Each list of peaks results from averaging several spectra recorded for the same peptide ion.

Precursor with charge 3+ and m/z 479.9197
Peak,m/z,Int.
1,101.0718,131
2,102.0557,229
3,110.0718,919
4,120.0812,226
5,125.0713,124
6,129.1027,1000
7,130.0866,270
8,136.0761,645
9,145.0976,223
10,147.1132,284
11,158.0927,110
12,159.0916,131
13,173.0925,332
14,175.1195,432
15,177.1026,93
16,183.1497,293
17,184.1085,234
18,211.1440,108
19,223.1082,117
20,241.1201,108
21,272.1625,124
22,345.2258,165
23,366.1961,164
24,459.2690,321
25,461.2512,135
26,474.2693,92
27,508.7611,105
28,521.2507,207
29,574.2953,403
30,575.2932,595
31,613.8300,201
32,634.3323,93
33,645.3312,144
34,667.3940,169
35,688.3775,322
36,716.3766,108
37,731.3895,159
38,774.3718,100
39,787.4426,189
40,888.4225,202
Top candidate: NPPIKNEADNGLR [very high]
Calculated monoisotopic mass: 1436.7372 Da
Matched intensity: 26%
Species: Escherichia coli
Assignments: 102.0557: imm. E, 158.0927: y1-NH3, 175.1195: y1, 184.1085: a2, 345.2258: y3, 459.2690: y4, 508.7611: y9^2, 574.2953: y5, 613.8300: y11^2, 645.3312: y6, 774.3718: y7, 888.4225: y8

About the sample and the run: The sample was obtained from Escherichia coli. Which fragmentation method? HCD.